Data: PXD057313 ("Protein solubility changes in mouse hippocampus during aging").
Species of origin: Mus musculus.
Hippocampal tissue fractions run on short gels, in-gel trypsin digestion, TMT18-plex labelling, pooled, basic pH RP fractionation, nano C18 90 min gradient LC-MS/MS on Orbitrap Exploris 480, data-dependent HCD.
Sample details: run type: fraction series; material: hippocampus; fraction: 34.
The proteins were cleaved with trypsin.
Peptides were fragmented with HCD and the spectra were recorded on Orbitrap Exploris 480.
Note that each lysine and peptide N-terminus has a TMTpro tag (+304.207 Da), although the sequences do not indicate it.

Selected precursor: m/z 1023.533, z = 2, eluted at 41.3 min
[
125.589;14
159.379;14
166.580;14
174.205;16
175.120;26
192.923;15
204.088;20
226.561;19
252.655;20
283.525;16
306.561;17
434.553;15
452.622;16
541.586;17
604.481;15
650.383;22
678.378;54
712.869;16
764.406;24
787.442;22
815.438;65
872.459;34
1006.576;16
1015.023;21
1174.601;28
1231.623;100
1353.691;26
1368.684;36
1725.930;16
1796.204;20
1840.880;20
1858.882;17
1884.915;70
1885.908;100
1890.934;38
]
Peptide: TGSQHGPQNAAAATFQR [90%]
Modified residues: only the fixed ones; Molecular formula: C80[13C]7H137N27[15N]2O28; Source protein: Catenin delta-2 (Ctnnd2, O35927); Residues: 469-485; Taxon: Mus musculus
Fragment assignments:
[
125.589;14 = ?
159.379;14 = ?
166.580;14 = ?
174.205;16 = ?
175.120;26 = y1
192.923;15 = ?
204.088;20 = ?
226.561;19 = ?
252.655;20 = ?
283.525;16 = ?
306.561;17 = ?
434.553;15 = ?
452.622;16 = ?
541.586;17 = ?
604.481;15 = ?
650.383;22 = a4
678.378;54 = b4
712.869;16 = b12++
764.406;24 = y7
787.442;22 = a5
815.438;65 = b5
872.459;34 = b6
1006.576;16 = ?
1015.023;21 = prec-NH3++
1174.601;28 = y11
1231.623;100 = y12
1353.691;26 = b11
1368.684;36 = y13
1725.930;16 = ?
1796.204;20 = ?
1840.880;20 = ?
1858.882;17 = ?
1884.915;70 = ?
1885.908;100 = ?
1890.934;38 = ?
]